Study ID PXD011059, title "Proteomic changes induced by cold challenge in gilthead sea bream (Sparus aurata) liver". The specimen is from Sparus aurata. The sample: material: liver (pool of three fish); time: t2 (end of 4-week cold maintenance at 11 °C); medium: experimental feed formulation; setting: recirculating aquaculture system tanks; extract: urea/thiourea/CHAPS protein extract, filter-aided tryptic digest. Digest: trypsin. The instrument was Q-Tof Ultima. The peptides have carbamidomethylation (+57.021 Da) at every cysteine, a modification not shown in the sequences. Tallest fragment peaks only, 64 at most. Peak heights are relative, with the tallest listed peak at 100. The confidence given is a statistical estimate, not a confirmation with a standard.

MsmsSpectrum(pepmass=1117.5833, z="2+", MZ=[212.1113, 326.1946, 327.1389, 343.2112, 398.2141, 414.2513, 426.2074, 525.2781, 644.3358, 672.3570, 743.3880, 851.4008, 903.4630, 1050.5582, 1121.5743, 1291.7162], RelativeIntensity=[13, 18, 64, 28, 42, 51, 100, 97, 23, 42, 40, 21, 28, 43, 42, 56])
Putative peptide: (fo)-SPNVVFASIVAAFSTATEAPAR
Conf.: very likely
Close rivals: nothing close
Calculated monoisotopic mass: 2233.1379 Da; Error: +6.3 ppm; Intensity explained: 97%; Backbone bonds with an ion: 12 of 21; Source protein: Adenylate kinase 2, mitochondrial (AK2, A0A671XBJ9); Residues: 217-238; Organism: Sparus aurata; Neutral mass: 2233.152 Da; Stretches of unproven order: S1-N3, S8-I9, V10-A11, S14-A16, T17-E18, P20-R22
Fragment matches: 212.1113 int. PN | 326.1946 y3-NH3 | 327.1389 b3 | 343.2112 y3 | 398.2141 a4 | 414.2513 y4 | 426.2074 b4 | 525.2781 b5 | 644.3358 y6 | 672.3570 b6 | 743.3880 b7 | 903.4630 y9 | 1050.5582 y10 | 1121.5743 y11 | 1291.7162 y13